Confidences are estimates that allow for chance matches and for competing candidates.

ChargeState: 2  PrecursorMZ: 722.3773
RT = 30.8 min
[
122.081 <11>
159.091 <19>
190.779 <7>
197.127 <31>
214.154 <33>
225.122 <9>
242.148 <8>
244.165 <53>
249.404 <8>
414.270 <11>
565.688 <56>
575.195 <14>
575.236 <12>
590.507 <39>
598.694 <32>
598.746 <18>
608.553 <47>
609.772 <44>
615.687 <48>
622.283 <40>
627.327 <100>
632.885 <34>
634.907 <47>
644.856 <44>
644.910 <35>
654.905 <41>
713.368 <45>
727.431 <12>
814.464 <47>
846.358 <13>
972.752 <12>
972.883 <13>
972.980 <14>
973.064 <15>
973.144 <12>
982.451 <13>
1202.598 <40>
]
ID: QLSDWSAELGLPK
Confidence in the match: 90%
Other possibilities: nothing close
Calculated monoisotopic mass: 1442.7405 Da
Precursor mass error: -0.3 ppm
Cleavages seen: 5 of 12
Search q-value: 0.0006
Source protein: Dynein heavy chain (SS50377_11139, V6M597)
Position in protein: 2343-2355
Organism: Spironucleus salmonicida
Identified fragments: 244.165 [y2], 414.270 [y4], 727.431 [y7], 814.464 [y8], 1202.598 [y11], 242.148 [b2], 225.122 [b2-17], 214.154 [a2], 713.368 [precursor-18^2], 159.091 [Imm-W]

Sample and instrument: The sample material stems from Spironucleus salmonicida. The sample: extract: native anti-HA co-immunoprecipitation eluate. The proteins had been digested by trypsin. The data come from Orbitrap Fusion Lumos.